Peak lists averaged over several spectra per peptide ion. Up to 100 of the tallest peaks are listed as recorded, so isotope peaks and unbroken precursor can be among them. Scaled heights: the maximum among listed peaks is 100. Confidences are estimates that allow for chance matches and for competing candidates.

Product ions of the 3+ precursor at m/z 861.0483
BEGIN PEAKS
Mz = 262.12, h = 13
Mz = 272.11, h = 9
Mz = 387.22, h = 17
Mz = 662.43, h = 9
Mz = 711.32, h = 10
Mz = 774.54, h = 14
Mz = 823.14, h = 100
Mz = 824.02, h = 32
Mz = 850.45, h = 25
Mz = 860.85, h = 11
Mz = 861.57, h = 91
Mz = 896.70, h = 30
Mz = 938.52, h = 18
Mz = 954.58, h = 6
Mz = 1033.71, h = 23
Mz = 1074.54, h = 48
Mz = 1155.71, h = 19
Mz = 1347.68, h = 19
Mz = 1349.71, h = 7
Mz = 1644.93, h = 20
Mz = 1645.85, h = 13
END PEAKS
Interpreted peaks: 662.43 -> y5, 850.45 -> y7, 1074.54 -> y9, 1347.68 -> y11, 774.54 -> y13^2+, 896.70 -> y15^2+, 1033.71 -> y17^2+, 387.22 -> b3, 823.14 -> y14^2+ or b13^2+, 1644.93 -> y14 or b13
Putative IDs:
1) LLC(+57.02)EC(+57.02)NFPSIC(+57.02)IHSGMTQEER - 0.90
Chemical formula: C106H169N31O36S4

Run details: Source species: Zea mays. Fragmented using HCD. Fragment m/z values are accurate only to about 0.5.